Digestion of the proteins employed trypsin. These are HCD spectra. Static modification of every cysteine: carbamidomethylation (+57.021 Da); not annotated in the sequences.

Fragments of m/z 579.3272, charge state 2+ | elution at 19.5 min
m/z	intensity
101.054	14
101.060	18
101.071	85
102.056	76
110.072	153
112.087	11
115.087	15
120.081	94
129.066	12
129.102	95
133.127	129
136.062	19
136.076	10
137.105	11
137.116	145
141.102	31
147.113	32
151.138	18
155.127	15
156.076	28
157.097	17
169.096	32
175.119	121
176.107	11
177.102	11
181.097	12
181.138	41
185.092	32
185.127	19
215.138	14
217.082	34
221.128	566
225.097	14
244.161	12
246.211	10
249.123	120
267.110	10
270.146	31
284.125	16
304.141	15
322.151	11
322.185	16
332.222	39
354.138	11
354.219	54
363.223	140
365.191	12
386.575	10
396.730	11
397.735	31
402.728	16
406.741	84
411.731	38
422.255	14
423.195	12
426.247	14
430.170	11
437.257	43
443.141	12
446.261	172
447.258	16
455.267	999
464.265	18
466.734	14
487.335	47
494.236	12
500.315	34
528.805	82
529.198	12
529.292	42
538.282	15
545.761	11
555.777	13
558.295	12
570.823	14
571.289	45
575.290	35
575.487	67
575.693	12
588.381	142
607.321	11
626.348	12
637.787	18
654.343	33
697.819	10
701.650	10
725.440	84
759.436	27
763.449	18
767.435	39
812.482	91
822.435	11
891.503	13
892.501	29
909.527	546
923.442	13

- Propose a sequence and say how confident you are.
  TFPSHTALKR
Match confidence: secure

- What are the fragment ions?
  y1 175.119, y4 487.335, y5 588.381, y6 725.440, y6++ 363.223, y7 812.482, y7++ 406.741, y8 909.527, y8++ 455.267, y9++ 528.805, b2 249.123, y6-H2O++ 354.219, y7-H2O++ 397.735, y8-H2O 891.503, y8-NH3 892.501, y8-H2O++ 446.261, a2 221.128, int. PS-CO 157.097, int. PS 185.092, int. AL 185.127, int. SH 225.097, int. PSH-H2O 304.141, int. PSH 322.151, int. PSHT 423.195, int. PSHTA 494.236, int. PSHTAL 607.321, immonium H 110.072, immonium R-NH3 112.087, immonium F 120.081

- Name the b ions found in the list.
  b2.

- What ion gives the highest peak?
  m/z 455.267 corresponds to y8++, i.e. the last 8 residues (PSHTALKR), charge 2+.

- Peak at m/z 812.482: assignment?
  m/z 812.482 is due to y7, that is, the last 7 residues (SHTALKR), charge 1+.

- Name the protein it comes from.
  Zinc finger and BTB domain-containing protein 16 (ZBTB16, Q05516), residues 526 to 535.